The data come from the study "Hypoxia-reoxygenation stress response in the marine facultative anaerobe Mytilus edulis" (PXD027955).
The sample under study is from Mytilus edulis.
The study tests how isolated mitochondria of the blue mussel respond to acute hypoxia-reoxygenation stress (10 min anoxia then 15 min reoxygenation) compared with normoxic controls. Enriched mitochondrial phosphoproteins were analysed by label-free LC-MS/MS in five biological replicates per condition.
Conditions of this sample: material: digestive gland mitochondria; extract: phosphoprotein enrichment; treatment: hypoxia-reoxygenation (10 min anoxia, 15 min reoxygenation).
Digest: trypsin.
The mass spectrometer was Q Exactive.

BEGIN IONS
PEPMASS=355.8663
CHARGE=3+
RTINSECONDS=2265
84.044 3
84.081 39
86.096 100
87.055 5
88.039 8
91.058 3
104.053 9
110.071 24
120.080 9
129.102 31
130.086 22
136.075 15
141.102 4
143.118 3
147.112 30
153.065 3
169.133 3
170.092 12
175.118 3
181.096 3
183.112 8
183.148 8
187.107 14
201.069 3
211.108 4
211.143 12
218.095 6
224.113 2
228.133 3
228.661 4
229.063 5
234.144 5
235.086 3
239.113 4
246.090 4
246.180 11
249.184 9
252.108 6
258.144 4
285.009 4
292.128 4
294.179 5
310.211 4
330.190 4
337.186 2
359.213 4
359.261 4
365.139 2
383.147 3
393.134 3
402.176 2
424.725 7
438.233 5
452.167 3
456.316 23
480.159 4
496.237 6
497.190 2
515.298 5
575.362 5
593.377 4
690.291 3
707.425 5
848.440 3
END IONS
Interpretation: LNMNHPLVK (99%)
Chemical formula: C47H80N14O12S; Share of listed intensity explained: 65%; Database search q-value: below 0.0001; Organism: Mytilus edulis; Observed mass: 1064.577 Da; Residues the ladder does not order: L1-N2, M3-N4
Fragment matches: 86.096 = L/I immonium; 84.081 = K-NH3 immonium; 129.102 = y1-H2O; 147.112 = y1; 110.071 = H immonium; 456.316 = y4; 130.086 = y1-NH3; 211.143 = int(PL); 246.180 = y2; 104.053 = M immonium; 183.148 = int(PL-CO); 218.095 = int(NM-CO); 252.108 = int(NH); 87.055 = N immonium; 310.211 = int(PLV); 359.261 = y3; 228.661 = y4++; 246.090 = int(NM); 593.377 = y5; 211.108 = b2-NH3; 383.147 = int(MNH); 228.133 = b2; 497.190 = int(NMNH); 224.113 = int(NH-CO)